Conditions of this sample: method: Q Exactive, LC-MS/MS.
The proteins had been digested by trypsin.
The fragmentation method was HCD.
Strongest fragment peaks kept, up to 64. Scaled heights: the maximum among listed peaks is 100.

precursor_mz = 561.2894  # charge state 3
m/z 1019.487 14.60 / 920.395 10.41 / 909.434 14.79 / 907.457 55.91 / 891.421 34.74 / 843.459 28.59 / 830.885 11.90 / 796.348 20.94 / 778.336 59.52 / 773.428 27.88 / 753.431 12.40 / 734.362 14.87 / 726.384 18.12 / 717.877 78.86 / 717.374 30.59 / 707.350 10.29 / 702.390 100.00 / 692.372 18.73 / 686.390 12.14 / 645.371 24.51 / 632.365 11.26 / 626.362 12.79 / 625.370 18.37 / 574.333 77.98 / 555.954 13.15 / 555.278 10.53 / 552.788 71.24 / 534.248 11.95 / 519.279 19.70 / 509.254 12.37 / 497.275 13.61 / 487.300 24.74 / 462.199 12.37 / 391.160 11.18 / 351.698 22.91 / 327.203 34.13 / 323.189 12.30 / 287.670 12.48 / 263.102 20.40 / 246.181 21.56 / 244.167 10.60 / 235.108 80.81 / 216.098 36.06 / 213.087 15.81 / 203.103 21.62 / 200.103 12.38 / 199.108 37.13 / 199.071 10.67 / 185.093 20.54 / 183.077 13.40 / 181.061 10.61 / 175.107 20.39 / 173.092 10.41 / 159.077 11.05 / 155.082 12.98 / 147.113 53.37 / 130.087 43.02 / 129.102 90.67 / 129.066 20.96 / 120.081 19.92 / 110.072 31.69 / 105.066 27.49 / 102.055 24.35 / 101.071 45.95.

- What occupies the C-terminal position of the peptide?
  Lysine, i.e. K.

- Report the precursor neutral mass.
  1680.846 Da, where the mass equals 3 times (m/z − 1.00728).

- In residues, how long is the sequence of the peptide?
  Number of residues: 16.

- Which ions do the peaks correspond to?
  147.113 [y1 +K], 244.167 [y2 +P], 487.300 [y4 +SR], 574.333 [y5 +S], 287.670 [y5(2+)], 645.371 [y6 +A], 323.189 [y6(2+)], 702.390 [y7 +G], 351.698 [y7(2+)], 773.428 [y8 +A], 726.384 [y14(2+)], 796.348 [b7], 909.434 [b8 +L], 129.102 [y1-18], 130.087 [y1-17], 717.374 [y14-18(2+)], 717.877 [y14-17(2+)], 213.087 [b2-18], 778.336 [b7-18], 891.421 [b8-18], 1019.487 [b10-18], 102.055 [a1], 203.103 [a2], 101.071 [AG-28 internal], 129.066 [AG internal], 155.082 [TA-18 internal], 159.077 [AS internal], 173.092 [TA internal], 200.103 [AGA internal], 216.098 [GAS internal], 110.072 [Imm-H]

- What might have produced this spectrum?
  ETAEHLDLAGASSRPK, 0.99